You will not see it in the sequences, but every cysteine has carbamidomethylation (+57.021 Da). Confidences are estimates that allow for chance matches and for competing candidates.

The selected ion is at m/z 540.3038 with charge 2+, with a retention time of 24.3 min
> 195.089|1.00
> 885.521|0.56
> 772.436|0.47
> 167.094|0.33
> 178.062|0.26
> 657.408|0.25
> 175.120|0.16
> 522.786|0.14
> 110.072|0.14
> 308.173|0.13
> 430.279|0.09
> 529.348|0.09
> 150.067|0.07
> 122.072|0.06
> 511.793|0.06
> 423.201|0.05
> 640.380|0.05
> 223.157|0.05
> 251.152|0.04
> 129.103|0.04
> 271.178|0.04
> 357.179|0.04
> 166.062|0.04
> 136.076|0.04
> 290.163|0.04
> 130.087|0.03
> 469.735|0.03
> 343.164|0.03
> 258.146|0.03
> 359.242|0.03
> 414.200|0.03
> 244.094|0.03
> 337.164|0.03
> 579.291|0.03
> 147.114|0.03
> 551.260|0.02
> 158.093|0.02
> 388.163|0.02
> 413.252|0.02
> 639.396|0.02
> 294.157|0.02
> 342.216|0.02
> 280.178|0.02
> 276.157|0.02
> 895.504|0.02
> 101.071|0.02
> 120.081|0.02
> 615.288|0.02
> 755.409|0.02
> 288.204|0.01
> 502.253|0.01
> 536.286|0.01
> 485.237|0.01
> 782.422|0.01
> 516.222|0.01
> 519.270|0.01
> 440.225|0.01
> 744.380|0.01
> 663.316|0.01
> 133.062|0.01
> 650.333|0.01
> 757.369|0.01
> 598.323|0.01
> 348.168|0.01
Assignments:
y1 175.120
y2 288.204
y3 359.242
y4 430.279
y5 529.348
y6 657.408
y7 772.436
y8 885.521
y9²⁺ 511.793
b2 195.089
b3 308.173
b4 423.201
b5 551.260
b6 650.333
y1-NH3 158.093
y2-NH3 271.178
y3-NH3 342.216
y4-NH3 413.252
y6-NH3 640.380
y7-NH3 755.409
b3-H2O 290.163
a2 167.094
a3 280.178
int. HL-CO 223.157
int. DQ 244.094
int. HL 251.152
int. DQV 343.164
int. LDQ 357.179
int. DQVA 414.200
immonium Q 101.071
immonium H 110.072
Putative IDs: {"GHLDQVAALR": "99%"}
Modified residues: none | Calculated mass: 1078.5883 Da | Precursor mass error: +4.4 ppm | Protein's organism: Homo sapiens | Measured neutral mass: 1078.593 Da | Residues whose order the peaks leave open: none

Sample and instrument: This one is from Homo sapiens. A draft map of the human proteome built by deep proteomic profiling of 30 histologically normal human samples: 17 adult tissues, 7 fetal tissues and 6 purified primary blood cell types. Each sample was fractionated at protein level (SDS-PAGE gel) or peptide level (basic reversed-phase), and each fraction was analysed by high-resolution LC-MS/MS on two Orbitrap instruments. The spectra were recorded with HCD fragmentation.